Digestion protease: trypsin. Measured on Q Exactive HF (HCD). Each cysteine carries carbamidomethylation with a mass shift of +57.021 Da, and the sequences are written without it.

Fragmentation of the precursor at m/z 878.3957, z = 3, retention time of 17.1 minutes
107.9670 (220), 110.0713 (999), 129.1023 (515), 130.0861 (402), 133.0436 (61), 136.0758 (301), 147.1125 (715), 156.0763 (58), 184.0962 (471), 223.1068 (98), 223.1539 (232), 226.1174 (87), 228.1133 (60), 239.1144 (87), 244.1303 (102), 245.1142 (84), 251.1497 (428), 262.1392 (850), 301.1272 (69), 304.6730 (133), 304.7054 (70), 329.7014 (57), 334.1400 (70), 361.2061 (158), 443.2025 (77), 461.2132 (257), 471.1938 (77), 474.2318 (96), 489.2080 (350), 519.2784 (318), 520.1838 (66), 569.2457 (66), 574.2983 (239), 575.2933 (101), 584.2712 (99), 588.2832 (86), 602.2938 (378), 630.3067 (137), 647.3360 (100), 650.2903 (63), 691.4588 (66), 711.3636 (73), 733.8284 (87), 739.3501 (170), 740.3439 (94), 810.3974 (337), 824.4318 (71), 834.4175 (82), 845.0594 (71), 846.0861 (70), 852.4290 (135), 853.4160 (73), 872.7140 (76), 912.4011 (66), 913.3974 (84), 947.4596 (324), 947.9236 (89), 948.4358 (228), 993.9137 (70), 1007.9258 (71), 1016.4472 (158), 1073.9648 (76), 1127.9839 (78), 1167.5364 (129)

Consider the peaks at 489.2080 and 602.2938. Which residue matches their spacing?
A residue mass of 113.0841, that of leucine or isoleucine (L/I), matches the observed gap of 113.0858.

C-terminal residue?
The residue is lysine (K).

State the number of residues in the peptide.
The peptide has 21 residues.

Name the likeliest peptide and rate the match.
YSTHLHLAEDCMK[Succinyl]HYQGTVDK
Match probability: 99%

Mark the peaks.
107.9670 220 ?
110.0713 999 immonium H
129.1023 515 y1-H2O
130.0861 402 y1-NH3
133.0436 61 immonium C(cam)
136.0758 301 immonium Y
147.1125 715 y1
156.0763 58 ?
184.0962 471 ?
223.1068 98 a2
223.1539 232 int HL-CO
226.1174 87 ?
228.1133 60 ?
239.1144 87 int TH
244.1303 102 y2-H2O
245.1142 84 y2-NH3
251.1497 428 int HL
262.1392 850 y2
301.1272 69 int HY
304.6730 133 ?
304.7054 70 ?
329.7014 57 ?
334.1400 70 b3-H2O
361.2061 158 y3
443.2025 77 ?
461.2132 257 a4
471.1938 77 b4-H2O
474.2318 96 y8 2+
489.2080 350 b4
519.2784 318 y5
520.1838 66 ?
569.2457 66 ?
574.2983 239 a5
575.2933 101 ?
584.2712 99 b10 2+
588.2832 86 y9 2+
602.2938 378 b5
630.3067 137 y6-NH3
647.3360 100 y6
650.2903 63 ?
691.4588 66 ?
711.3636 73 ?
733.8284 87 y11 2+
739.3501 170 b6
740.3439 94 ?
810.3974 337 y7
824.4318 71 ?
834.4175 82 b7-H2O
845.0594 71 ?
846.0861 70 ?
852.4290 135 b7
853.4160 73 ?
872.7140 76 p-NH3 3+
912.4011 66 b14 2+
913.3974 84 ?
947.4596 324 y8
947.9236 89 y15 2+
948.4358 228 ?
993.9137 70 b15 2+
1007.9258 71 y16-NH3 2+
1016.4472 158 y16 2+
1073.9648 76 ?
1127.9839 78 b18-H2O 2+
1167.5364 129 b10

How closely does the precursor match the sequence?
The calculated m/z is 878.3968, so the error is -1.3 ppm.